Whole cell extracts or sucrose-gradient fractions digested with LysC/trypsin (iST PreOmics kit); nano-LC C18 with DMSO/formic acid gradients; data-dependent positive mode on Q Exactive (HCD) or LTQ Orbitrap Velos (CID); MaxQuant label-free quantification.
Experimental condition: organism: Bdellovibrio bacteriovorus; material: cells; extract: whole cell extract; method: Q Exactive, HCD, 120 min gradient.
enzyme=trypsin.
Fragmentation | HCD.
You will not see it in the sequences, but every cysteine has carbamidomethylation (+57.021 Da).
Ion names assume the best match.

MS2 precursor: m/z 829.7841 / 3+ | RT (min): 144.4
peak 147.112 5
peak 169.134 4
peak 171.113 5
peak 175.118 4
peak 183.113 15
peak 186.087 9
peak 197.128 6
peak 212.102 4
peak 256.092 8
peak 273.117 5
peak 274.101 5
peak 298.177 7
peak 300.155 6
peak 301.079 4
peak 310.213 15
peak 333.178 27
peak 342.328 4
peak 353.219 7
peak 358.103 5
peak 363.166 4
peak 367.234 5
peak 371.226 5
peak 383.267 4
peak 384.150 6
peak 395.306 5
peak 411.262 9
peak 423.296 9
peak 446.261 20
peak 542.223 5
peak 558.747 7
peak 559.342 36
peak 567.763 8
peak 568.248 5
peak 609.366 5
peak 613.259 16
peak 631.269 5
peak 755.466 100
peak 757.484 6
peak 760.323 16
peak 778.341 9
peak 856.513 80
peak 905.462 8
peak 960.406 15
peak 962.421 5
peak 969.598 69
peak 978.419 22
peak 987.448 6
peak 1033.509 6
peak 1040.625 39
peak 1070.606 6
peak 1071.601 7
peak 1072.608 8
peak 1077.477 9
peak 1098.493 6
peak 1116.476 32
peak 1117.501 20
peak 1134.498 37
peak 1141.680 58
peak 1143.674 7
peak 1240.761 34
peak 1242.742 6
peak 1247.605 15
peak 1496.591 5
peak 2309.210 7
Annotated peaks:
y1 147.112
int(PV-CO) 169.134
int(GI) 171.113
int(QG) 186.087
int(PV) 197.128
b3-H2O 256.092
b3 274.101
int(TPV) 298.177
int(AEV) 300.155
int(PVL) 310.213
y3 333.178
int(GIVT) 371.226
int(VLLG) 383.267
b4-H2O 384.150
int(ITPV) 411.262
int(PVLL) 423.296
y4 446.261
b6-H2O 542.223
y5 559.342
b7-H2O 613.259
b7 631.269
y7 755.466
b8-H2O 760.323
b8 778.341
y8 856.513
b10-H2O 960.406
y9 969.598
b10 978.419
y10 1040.625
b11 1077.477
b12-H2O 1116.476
b12-NH3 1117.501
b12 1134.498
y11 1141.680
y12 1240.761
b13 1247.605
Possible peptides: {"DGTQGTAFAEVGIVTAITPVLLGEK": "99%"}
Calculated monoisotopic mass: 2486.3268 Da; Error: +1.5 ppm; Share of listed intensity explained: 82%; Bond coverage: 16 of 24; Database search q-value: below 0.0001; Protein match: Pilus assembly protein (B9G79_17715, A0A1Z3NCW1); Protein positions: 375-399; Taxon: Bdellovibrio bacteriovorus; Order not fixed by the main ion series: D1-T3, Q4-A7, A9-E10, P19-V20, G23-E24